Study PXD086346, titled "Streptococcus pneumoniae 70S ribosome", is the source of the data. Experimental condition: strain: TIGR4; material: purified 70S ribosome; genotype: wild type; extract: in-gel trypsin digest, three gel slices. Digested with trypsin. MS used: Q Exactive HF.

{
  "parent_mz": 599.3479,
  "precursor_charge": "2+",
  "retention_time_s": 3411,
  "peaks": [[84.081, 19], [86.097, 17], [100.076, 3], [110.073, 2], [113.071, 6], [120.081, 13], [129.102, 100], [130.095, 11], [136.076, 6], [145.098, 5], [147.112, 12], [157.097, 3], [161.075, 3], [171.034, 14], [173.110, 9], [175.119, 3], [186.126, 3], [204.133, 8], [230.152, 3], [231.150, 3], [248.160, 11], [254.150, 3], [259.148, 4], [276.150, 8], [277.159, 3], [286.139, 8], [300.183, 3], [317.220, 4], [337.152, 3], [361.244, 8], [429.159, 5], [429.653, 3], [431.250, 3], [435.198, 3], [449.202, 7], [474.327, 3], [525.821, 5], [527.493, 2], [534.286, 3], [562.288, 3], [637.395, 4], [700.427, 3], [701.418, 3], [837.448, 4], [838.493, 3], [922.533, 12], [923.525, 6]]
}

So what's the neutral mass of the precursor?
1196.681 Da, from (m/z − 1.00728) × 2.

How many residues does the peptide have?
Residue count: 10.

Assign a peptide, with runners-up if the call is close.
1. FKGEVYILTK - secure, 99%

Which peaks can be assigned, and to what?
- 84.08: imm. K-NH3
- 86.10: imm. L/I
- 120.08: imm. F
- 129.10: y1-H2O
- 136.08: imm. Y
- 147.11: y1
- 230.15: y2-H2O
- 248.16: y2
- 259.15: b2-NH3
- 286.14: GEV internal
- 361.24: y3
- 449.20: GEVY internal
- 474.33: y4
- 637.40: y5
- 837.45: b7
- 922.53: y8

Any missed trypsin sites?
The missed-cleavage count is 1, with no cut after K2.

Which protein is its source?
Elongation factor Tu (tuf, P64030), residues 309 to 318.